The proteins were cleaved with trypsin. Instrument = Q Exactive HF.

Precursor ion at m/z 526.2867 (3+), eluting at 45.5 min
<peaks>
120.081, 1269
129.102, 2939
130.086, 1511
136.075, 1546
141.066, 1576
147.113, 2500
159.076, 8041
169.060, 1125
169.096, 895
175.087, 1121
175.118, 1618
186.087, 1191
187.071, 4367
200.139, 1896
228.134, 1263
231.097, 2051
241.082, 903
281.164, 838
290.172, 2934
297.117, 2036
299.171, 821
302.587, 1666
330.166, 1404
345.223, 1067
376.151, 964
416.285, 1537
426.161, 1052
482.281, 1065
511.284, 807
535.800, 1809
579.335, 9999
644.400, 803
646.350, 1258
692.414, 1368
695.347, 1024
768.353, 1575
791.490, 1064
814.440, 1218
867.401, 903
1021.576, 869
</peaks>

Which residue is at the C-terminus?
R (arginine).

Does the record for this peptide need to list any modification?
No reportable modification.

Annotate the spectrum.
- 175.12: y1+
- 345.22: y3+
- 482.28: y4+
- 579.34: y5+
- 290.17: y5++
- 692.41: y6+
- 791.49: y7+
- 1021.58: y9+
- 186.09: b2+
- 169.06: b2-NH3+
- 297.12: b3-NH3+
- 426.16: b4-NH3+
- 768.35: b7-H2O+
- 330.17: int(TEV)

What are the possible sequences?
QGQEITEVLPHGLR
Posterior probability: 0.99

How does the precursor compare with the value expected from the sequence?
The m/z should be 526.2862 in theory, so the error is +0.9 ppm.

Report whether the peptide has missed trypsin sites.
Missed sites: 0.

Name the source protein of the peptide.
FAD/NAD(P)-binding domain-containing protein (ASPBRDRAFT_30847, A0A1L9UHM4), residues 510 to 523.